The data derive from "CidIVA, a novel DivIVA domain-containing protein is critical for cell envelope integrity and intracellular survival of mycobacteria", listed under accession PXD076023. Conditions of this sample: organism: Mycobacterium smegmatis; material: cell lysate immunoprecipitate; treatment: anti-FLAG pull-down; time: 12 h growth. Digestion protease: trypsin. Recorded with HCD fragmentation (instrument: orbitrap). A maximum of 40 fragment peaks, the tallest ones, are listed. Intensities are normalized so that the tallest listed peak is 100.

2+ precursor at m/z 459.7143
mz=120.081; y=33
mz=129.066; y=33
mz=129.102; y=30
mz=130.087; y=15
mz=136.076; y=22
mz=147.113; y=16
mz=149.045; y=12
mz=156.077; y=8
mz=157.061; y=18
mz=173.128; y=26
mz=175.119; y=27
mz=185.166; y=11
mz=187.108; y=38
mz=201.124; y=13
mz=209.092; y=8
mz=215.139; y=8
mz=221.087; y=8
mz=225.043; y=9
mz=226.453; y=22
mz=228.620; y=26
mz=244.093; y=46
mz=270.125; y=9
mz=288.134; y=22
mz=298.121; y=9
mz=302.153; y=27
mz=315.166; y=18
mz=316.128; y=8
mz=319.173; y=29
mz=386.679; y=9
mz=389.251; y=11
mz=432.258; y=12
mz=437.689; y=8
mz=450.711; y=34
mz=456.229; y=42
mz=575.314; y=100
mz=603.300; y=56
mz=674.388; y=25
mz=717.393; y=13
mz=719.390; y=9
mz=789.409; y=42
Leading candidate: EWFHSGR (prob. 85%)
PTMs: none
Monoisotopic mass: 917.4144 Da
Precursor error: -0.4 ppm
Intensity explained: 35%
Cleavages seen: 4 of 6
Measured neutral mass: 917.414 Da
Stretches of unproven order: E1-W2, S5-G6
Fragment annotation: 603.300 [y5+]; 456.229 [y4+]; 450.711 [p-H2O++]; 120.081 [imm. F]; 319.173 [y3+]; 302.153 [y5++]; 175.119 [y1+]; 228.620 [y4++]; 288.134 [a2+]; 298.121 [b2-H2O+]; 386.679 [y6-NH3++]; 316.128 [b2+]